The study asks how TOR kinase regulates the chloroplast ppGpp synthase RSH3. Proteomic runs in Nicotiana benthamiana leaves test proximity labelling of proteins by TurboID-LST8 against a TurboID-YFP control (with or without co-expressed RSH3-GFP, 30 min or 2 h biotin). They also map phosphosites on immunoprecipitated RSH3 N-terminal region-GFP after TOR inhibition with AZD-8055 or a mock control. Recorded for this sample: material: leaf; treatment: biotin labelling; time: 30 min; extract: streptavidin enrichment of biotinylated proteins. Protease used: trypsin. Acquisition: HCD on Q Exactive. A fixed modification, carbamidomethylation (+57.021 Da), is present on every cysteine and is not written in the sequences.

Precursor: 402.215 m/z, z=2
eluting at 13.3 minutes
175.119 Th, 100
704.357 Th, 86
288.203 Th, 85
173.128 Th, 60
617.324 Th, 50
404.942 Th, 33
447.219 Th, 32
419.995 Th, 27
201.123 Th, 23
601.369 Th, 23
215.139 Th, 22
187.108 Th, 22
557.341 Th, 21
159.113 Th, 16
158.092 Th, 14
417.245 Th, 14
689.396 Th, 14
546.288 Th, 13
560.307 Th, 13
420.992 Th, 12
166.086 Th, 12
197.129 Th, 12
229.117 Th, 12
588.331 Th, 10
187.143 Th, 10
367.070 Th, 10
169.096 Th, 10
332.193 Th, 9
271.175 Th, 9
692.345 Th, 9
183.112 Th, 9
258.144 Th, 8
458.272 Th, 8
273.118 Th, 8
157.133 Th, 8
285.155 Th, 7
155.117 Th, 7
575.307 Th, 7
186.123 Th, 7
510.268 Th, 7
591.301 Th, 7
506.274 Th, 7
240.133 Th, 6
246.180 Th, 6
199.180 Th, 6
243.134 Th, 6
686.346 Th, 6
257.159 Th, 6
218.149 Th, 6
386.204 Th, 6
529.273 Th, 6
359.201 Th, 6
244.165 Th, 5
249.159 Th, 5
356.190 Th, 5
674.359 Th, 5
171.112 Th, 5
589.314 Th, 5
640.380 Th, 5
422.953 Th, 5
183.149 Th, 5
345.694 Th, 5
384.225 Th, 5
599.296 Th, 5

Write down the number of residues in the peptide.
7 residues in total.

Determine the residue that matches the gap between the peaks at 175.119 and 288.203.
That is a gap of 113.084, so it matches leucine or isoleucine (L/I) (residue mass 113.084).

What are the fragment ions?
175.119 is y(1) +R, 288.203 is y(2) +L, 417.245 is y(3) +E, 546.288 is y(4) +E, 617.324 is y(5) +A, 704.357 is y(6) +S, 187.108 is b(2) +VS, 258.144 is b(3) +A, 158.092 is y(1)-NH3, 271.175 is y(2)-NH3, 686.346 is y(6)-H2O, 169.096 is b(2)-H2O, 240.133 is b(3)-H2O, 159.113 is a(2), 215.139 is internal-EL-CO, 243.134 is internal-EL

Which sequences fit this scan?
VSAEELR
Probability: 99%

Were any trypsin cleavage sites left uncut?
No missed cleavages.

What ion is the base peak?
The ion y(1) accounts for m/z 175.119: the last residue (R), charge 1+.